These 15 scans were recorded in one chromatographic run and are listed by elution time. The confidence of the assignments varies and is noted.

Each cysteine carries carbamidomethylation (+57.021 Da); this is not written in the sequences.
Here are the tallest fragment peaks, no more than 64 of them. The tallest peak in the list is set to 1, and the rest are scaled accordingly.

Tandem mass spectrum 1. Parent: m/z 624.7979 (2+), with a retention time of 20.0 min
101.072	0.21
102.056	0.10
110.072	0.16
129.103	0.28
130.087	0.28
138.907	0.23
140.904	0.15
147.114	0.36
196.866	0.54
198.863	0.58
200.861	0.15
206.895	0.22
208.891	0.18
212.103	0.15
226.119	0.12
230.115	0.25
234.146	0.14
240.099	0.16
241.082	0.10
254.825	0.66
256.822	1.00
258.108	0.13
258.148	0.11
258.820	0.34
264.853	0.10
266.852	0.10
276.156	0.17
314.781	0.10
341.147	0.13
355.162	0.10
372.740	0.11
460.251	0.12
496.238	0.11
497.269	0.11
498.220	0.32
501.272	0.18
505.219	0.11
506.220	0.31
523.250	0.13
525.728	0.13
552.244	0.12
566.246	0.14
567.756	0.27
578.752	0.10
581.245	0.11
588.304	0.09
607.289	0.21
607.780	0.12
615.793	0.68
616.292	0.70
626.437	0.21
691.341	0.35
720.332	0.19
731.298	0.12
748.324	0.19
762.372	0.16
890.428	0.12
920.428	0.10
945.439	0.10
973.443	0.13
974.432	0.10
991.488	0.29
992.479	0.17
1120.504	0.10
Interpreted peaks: -
Candidate: no peptide assigned
Observed mass: 1247.581 Da

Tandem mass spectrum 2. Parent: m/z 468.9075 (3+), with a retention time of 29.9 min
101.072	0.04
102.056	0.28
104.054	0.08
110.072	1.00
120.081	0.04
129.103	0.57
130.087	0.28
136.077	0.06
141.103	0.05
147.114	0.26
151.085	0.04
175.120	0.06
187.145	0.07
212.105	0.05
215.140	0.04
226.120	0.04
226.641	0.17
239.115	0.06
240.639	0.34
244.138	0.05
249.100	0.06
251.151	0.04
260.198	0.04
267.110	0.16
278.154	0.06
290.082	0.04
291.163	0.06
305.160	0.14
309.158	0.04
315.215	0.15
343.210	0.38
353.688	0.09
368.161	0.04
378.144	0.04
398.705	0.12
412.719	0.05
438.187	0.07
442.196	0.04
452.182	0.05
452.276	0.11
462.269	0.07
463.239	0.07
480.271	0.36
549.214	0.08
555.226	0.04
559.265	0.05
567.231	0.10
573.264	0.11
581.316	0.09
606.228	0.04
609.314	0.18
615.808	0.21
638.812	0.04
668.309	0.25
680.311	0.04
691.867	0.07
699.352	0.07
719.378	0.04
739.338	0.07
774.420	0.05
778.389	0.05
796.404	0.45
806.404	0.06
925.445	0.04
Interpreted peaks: -
Candidate: no reliable match
Observed mass: 1403.701 Da

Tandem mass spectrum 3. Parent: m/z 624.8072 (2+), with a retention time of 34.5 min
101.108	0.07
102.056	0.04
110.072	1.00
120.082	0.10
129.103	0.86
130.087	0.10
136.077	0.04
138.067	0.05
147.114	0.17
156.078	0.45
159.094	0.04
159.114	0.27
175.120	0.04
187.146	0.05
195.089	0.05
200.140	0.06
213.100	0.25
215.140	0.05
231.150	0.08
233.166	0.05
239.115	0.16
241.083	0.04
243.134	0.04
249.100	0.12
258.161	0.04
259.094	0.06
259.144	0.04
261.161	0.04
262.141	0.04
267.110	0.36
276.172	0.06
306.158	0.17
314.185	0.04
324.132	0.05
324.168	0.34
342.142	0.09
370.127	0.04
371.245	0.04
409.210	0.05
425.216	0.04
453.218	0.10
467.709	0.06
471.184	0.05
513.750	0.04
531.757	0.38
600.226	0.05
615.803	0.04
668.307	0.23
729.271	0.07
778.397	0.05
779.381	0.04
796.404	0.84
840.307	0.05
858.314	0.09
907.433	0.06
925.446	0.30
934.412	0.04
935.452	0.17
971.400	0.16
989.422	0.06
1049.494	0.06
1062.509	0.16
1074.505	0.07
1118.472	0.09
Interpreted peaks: -
Candidate: no reliable match
Observed mass: 1247.600 Da

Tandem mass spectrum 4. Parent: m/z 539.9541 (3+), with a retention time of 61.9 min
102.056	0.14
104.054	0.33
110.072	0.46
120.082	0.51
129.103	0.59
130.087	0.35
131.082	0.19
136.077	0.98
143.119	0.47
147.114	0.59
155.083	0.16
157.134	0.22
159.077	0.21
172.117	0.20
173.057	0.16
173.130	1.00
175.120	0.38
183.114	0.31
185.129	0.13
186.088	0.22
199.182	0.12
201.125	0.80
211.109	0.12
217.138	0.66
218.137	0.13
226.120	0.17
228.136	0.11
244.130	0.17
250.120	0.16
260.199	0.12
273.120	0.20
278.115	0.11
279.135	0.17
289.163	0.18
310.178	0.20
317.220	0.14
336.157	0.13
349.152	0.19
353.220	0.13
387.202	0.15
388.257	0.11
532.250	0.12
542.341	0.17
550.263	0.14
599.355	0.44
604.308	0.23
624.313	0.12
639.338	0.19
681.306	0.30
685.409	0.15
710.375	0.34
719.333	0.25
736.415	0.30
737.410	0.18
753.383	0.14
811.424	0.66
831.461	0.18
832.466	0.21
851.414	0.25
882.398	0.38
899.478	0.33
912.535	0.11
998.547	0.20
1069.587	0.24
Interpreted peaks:
mz,ion
147.11,y(1)
260.20,y(2)
317.22,y(3)
599.36,y(6)
736.42,y(7)
899.48,y(8)
998.55,y(9)
1069.59,y(10)
201.13,b(2)
129.10,y(1)-H2O
130.09,y(1)-NH3
183.11,b(2)-H2O
173.13,a(2)
273.12,SAN internal
349.15,ANY internal
110.07,Imm-H
136.08,Imm-Y
Candidate: ISANYAVYHGPQGLK
Match probability: 99%
Mods: none; Calculated mass: 1616.8311 Da; Species: Candida albicans; Observed mass: 1616.840 Da; Peptide ends: one end was not made by the enzyme; Residues whose order the peaks leave open: I1-S2, A3-Y5, G10-Q12

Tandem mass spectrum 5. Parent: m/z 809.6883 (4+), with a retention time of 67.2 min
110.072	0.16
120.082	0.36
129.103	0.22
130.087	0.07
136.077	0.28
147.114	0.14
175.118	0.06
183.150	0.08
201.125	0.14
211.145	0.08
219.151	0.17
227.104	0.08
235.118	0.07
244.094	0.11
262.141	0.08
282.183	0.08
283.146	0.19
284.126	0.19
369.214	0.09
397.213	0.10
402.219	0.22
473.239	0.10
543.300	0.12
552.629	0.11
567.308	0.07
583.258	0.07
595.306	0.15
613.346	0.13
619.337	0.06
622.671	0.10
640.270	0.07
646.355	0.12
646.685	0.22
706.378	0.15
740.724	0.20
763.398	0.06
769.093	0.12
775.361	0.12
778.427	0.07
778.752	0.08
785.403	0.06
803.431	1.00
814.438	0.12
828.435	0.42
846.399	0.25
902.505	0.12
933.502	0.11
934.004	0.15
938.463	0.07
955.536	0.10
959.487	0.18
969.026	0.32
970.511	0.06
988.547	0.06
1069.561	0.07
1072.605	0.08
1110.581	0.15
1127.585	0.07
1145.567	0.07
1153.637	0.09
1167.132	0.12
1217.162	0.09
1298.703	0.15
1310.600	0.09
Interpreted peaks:
mz,ion
147.11,y(1)
619.34,y(6)
706.38,y(7)
803.43,y(8)
402.22,y(8)++
902.51,y(9)
1072.61,y(11)
1298.70,y(13)
595.31,b(6)
763.40,b(8)
988.55,b(10)
543.30,b(11)++
828.44,b(17)++
552.63,b(17)+++
933.50,b(19)++
622.67,b(19)+++
969.03,b(20)++
646.36,b(20)+++
1110.58,b(23)++
740.72,b(23)+++
1167.13,b(24)++
778.43,b(24)+++
129.10,y(1)-H2O
130.09,y(1)-NH3
219.15,a(2)
567.31,a(6)
183.15,PL-CO internal
211.15,PL internal
227.10,PE internal
282.18,PLA internal
284.13,PEG internal
397.21,PEGL internal
613.35,PHPLAP internal
110.07,Imm-H
120.08,Imm-F
646.69,b(20)+++ M+1
934.00,b(19)++ M+1
Candidate: FVGGPHPAPKPHAAGPHPLAPEGLVPSGLNSTK at M+1
Match probability: 90%
Mods: none; Calculated mass: 3233.7098 Da; Species: Candida albicans; Observed mass: 3234.724 Da (M+1 peak); Residues whose order the peaks leave open: F1-H6, P7-A8, P9-K10, H12-H17, P18-L19, P21-E22, G28-T32

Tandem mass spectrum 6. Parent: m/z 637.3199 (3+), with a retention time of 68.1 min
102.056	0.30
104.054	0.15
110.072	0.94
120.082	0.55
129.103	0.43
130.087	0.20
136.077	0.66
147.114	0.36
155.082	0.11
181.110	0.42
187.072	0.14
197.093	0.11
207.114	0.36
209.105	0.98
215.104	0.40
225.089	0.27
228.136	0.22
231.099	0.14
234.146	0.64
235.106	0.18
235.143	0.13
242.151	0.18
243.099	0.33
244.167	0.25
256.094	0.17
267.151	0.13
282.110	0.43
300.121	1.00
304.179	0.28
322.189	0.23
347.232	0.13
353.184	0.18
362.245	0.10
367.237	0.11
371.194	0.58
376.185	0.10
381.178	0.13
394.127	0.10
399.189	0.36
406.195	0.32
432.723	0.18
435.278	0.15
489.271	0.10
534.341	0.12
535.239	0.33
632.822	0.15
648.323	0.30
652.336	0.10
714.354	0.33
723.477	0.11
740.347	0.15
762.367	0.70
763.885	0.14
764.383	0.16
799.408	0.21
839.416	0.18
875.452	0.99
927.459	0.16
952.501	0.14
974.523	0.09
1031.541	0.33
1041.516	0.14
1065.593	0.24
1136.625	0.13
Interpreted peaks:
mz,ion
147.11,y(1)
432.72,b(8)++
129.10,y(1)-H2O
130.09,y(1)-NH3
267.15,a(2)
102.06,Imm-E
120.08,Imm-F
Candidate: FFDKGPTAEEQAQALEK at M+1
Match probability: 50%
Observed mass: 1908.938 Da (M+1 peak)

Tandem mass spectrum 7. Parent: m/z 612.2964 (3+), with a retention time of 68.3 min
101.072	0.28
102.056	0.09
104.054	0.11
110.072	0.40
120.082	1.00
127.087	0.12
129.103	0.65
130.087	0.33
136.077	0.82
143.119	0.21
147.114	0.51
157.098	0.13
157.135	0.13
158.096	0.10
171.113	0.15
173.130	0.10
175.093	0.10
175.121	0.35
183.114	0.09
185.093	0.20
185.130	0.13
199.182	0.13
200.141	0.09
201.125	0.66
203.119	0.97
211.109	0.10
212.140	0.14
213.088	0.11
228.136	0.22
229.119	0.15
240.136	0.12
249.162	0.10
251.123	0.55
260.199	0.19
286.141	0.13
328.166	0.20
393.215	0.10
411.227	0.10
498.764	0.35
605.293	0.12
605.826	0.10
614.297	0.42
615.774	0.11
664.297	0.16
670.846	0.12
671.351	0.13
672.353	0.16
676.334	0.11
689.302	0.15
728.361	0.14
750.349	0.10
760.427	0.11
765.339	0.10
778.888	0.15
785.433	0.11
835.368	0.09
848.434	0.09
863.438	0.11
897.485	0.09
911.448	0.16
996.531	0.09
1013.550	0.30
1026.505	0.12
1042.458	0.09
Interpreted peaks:
mz,ion
147.11,y(1)
260.20,y(2)
760.43,y(7)
897.49,y(8)
670.85,y(13)++
728.36,y(14)++
778.89,y(15)++
129.10,y(1)-H2O
130.09,y(1)-NH3
251.12,a(2)
228.14,GLG internal
286.14,N(deam)GL internal
101.07,Imm-Q
102.06,Imm-E
104.05,Imm-M
110.07,Imm-H
120.08,Imm-F
671.35,y(13)++ M+1
Candidate: FMTN(deam)GLGSEHESGVQIK
Match probability: 75%
Observed mass: 1833.867 Da

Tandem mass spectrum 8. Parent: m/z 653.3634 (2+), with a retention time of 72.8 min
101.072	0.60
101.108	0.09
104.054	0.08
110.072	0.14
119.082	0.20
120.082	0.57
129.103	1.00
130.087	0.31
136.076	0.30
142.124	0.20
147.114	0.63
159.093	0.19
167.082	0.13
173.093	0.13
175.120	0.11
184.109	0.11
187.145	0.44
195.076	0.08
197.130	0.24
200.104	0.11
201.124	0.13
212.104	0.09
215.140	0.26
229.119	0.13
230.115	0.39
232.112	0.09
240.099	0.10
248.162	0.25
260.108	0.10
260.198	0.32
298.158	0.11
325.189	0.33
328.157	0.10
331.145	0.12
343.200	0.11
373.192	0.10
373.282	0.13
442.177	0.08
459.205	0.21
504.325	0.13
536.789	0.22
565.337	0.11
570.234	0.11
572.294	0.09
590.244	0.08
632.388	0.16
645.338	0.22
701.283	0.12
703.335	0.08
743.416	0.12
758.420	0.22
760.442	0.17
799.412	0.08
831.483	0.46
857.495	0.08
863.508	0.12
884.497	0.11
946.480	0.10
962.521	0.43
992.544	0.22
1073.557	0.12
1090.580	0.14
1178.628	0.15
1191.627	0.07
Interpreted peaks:
mz,ion
147.11,y(1)
260.20,y(2)
373.28,y(3)
504.33,y(4)
632.39,y(5)
760.44,y(6)
831.48,y(7)
962.52,y(8)
1090.58,y(9)
1191.63,y(10)
215.14,b(2)
343.20,b(3)
129.10,y(1)-H2O
130.09,y(1)-NH3
743.42,y(6)-NH3
1073.56,y(9)-NH3
197.13,b(2)-H2O
325.19,b(3)-H2O
187.15,a(2)
331.15,QMA internal
373.19,QMI internal
459.21,QMAQ internal
101.07,Imm-Q
101.11,Imm-K
104.05,Imm-M
Candidate: ITQMAQQMILK at M+1
Match probability: 99%
Mods: none; Calculated mass: 1303.6992 Da; Species: Candida albicans; Observed mass: 1304.712 Da (M+1 peak); Residues whose order the peaks leave open: none

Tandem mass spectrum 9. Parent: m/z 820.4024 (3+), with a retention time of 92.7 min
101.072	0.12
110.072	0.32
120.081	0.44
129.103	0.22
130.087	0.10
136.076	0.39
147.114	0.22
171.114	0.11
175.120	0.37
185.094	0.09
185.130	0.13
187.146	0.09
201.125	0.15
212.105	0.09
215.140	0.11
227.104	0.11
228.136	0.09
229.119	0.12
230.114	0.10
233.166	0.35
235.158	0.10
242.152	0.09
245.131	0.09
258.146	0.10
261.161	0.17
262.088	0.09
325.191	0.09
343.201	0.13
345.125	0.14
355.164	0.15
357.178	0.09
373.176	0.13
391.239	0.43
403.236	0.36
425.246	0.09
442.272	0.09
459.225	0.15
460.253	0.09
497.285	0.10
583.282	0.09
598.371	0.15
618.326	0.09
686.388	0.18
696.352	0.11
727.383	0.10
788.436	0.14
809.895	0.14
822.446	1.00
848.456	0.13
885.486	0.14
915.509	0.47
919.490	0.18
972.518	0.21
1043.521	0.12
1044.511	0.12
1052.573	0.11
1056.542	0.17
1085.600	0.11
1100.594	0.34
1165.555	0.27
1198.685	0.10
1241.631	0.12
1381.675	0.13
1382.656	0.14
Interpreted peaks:
mz,ion
175.12,y(1)
460.25,y(4)
848.46,y(8)
919.49,y(9)
1056.54,y(10)
1241.63,y(12)
809.90,y(15)++
1043.52,y(19)++
258.15,b(3)
373.18,b(4)
355.16,b(4)-H2O
357.18,QID internal
101.07,Imm-Q
110.07,Imm-H
136.08,Imm-Y
Candidate: SGIDPEQIDYVNAHATSTVIGDR at M+1
Match probability: 90%
Mods: none; Calculated mass: 2457.1772 Da; Species: Candida albicans; Observed mass: 2458.185 Da (M+1 peak); Residues whose order the peaks leave open: S1-I3, P5-I8, D9-V11, N12-A13, T16-V19, I20-D22

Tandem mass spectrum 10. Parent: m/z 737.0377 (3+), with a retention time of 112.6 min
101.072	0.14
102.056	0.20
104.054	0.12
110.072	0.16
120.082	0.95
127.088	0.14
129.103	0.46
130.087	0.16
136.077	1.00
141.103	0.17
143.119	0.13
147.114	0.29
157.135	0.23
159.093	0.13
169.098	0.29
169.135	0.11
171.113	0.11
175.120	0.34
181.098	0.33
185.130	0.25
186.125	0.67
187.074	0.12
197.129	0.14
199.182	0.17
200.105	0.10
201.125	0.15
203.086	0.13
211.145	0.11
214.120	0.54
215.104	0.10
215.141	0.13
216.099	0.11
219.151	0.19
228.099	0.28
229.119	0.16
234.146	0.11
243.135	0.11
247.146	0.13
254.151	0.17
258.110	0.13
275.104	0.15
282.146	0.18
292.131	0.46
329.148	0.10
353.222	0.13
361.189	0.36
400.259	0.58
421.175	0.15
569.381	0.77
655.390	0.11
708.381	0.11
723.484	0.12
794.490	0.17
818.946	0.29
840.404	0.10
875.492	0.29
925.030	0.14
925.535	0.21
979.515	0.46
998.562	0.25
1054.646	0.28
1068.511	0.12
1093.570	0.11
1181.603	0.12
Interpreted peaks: -
Candidate: no reliable match
Observed mass: 2208.091 Da

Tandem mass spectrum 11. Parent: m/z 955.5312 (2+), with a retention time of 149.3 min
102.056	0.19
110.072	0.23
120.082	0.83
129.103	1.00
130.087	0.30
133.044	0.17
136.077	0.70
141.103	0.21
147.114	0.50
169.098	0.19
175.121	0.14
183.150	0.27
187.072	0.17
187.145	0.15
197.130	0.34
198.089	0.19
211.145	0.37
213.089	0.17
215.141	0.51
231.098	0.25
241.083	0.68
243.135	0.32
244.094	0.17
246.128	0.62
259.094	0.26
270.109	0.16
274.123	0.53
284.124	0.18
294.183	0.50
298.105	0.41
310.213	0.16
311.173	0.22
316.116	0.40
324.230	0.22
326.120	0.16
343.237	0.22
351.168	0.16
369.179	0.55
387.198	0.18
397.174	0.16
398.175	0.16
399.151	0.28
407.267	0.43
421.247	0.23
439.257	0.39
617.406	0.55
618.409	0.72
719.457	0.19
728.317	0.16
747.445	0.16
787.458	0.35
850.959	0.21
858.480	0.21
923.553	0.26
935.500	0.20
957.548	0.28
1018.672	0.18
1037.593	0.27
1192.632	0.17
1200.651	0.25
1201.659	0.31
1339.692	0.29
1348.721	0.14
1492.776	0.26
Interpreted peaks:
mz,ion
147.11,y(1)
787.46,y(7)
1192.63,y(11)
1339.69,y(12)
243.14,b(2)
129.10,y(1)-H2O
130.09,y(1)-NH3
439.26,b(4)-H2O
102.06,a(1)
215.14,a(2)
120.08,Imm-F
136.08,Imm-Y
Candidate: EIITIFGANYPELLSTK at M+1
Match probability: 70%
Observed mass: 1909.048 Da (M+1 peak)

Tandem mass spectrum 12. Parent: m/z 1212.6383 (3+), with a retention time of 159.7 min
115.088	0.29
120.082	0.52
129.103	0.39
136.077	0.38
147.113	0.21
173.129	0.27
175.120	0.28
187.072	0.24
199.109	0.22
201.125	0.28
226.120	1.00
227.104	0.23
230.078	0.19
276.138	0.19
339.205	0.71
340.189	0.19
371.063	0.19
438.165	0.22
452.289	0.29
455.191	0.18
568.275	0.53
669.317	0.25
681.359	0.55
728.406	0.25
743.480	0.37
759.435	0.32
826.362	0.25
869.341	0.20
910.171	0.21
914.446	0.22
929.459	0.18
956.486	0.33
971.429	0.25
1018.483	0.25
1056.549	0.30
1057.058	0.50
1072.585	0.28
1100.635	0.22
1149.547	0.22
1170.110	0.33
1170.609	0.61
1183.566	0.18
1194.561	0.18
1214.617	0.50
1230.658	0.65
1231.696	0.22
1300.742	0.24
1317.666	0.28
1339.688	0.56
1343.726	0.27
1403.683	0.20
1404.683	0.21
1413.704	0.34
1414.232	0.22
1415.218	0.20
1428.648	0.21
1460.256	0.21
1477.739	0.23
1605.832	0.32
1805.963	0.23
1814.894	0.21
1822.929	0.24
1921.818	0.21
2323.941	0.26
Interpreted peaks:
mz,ion
147.11,y(1)
743.48,y(6)
1100.64,y(9)
1300.74,y(11)
1057.06,y(19)++
1170.11,y(21)++
230.08,b(2)
455.19,b(4)
568.28,b(5)
681.36,b(6)
956.49,b(8)
129.10,y(1)-H2O
438.17,b(4)-NH3
339.21,PQL internal
340.19,PEL internal
452.29,PQLL internal
120.08,Imm-F
1170.61,y(21)++ M+1
Candidate: NDPQLLQFPELPEQGIDADNVSLELDKLQNLK at M+2
Match probability: 90%
Mods: none; Calculated mass: 3632.8574 Da; Species: Candida albicans; Observed mass: 3634.893 Da (M+2 peak); Residues whose order the peaks leave open: N1-D2, P3-Q4, Q7-F8, P9-L11, P12-E13, Q14-V21, S22-L23, E24-D26, K27-L31

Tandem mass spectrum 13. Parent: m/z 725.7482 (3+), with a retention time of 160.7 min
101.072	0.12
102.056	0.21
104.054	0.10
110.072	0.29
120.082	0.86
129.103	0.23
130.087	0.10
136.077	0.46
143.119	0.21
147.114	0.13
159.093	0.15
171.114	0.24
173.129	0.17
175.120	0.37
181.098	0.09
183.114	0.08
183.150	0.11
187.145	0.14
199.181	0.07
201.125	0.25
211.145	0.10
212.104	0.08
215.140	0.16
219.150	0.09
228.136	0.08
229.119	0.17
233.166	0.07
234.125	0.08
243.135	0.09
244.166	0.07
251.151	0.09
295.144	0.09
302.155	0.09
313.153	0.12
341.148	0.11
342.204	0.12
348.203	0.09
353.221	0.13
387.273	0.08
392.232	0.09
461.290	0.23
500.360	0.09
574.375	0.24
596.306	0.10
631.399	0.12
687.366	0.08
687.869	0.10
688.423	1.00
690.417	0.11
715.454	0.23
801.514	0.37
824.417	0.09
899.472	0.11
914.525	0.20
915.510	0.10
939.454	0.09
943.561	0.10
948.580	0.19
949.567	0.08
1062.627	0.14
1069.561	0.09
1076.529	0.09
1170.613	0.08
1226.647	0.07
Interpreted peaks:
mz,ion
175.12,y(1)
387.27,y(3)
500.36,y(4)
631.40,y(5)
688.42,y(6)
801.51,y(7)
948.58,y(8)
1062.63,y(9)
211.15,b(2)
461.29,b(4)
574.38,b(5)
914.53,b(8)
1226.65,b(11)
687.37,b(12)++
183.15,a(2)
143.12,IG-CO internal
171.11,IG internal
212.10,PN internal
251.15,IH internal
295.14,PTN-H2O internal
302.16,IGM internal
313.15,PTN internal
341.15,PNE internal
348.20,PIH internal
102.06,Imm-E
104.05,Imm-M
110.07,Imm-H
120.08,Imm-F
687.87,b(12)++ M+1
Candidate: IPIHLPNEPTNFIGMLLVR at M+1
Match probability: 99%
Mods: none; Calculated mass: 2173.2082 Da; Species: Candida albicans; Observed mass: 2174.223 Da (M+1 peak); Residues whose order the peaks leave open: I1-P2, I3-H4, P6-E8, P9-T10, L17-V18

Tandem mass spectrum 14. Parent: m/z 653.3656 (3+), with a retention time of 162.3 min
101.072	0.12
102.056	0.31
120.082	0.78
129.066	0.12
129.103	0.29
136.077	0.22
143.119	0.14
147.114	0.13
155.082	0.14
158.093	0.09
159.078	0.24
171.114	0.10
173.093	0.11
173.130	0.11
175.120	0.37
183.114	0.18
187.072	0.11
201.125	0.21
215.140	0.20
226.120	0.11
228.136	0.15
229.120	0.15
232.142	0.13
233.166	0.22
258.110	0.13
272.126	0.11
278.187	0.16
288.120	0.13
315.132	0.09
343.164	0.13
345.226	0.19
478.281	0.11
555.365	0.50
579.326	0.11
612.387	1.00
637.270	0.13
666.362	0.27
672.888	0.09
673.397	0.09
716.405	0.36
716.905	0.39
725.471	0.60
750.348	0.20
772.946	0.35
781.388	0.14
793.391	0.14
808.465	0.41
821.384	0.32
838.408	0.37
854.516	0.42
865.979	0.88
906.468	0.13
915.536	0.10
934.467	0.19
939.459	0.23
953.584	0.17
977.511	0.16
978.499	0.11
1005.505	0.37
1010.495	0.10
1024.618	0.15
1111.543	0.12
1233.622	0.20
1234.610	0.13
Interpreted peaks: -
Candidate: unassigned
Observed mass: 1957.075 Da

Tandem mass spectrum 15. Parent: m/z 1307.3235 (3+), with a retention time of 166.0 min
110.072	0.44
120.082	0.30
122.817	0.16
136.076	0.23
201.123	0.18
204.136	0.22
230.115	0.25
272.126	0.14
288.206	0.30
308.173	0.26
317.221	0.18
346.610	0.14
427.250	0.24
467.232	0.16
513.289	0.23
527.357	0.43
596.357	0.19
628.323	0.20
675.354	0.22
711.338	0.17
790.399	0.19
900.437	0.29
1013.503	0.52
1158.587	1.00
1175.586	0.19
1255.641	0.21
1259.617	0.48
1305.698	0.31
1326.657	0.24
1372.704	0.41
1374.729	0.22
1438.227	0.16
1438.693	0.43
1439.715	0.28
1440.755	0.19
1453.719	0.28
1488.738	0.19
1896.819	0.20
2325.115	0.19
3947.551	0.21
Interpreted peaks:
mz,ion
675.35,y(5)
1158.59,y(10)
1259.62,y(11)
1372.70,y(12)
308.17,b(3)
900.44,b(8)
1013.50,b(9)
1255.64,b(11)
628.32,b(11)++
1326.66,b(12)
201.12,TV internal
272.13,GVD internal
110.07,Imm-H
120.08,Imm-F
136.08,Imm-Y
Candidate: IGHFTESQILEALGVDYIDESEVLTPADTVYHIDK at M+2
Match probability: 90%
Mods: none; Calculated mass: 3916.9258 Da; Species: Candida albicans; Observed mass: 3918.949 Da (M+2 peak); Residues whose order the peaks leave open: I1-H3, F4-Q8, L10-E11, L13-V23, P26-V30, Y31-K35

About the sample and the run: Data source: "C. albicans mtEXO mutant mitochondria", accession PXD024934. The sample was obtained from Candida albicans. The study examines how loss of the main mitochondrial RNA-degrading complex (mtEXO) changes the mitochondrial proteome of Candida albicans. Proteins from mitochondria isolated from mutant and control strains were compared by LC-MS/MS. Recorded for this sample: material: isolated mitochondria; extract: FASP trypsin digest. Protein cleavage by trypsin. The peptide ions were fragmented by HCD; the mass spectrometer was LTQ Orbitrap Elite.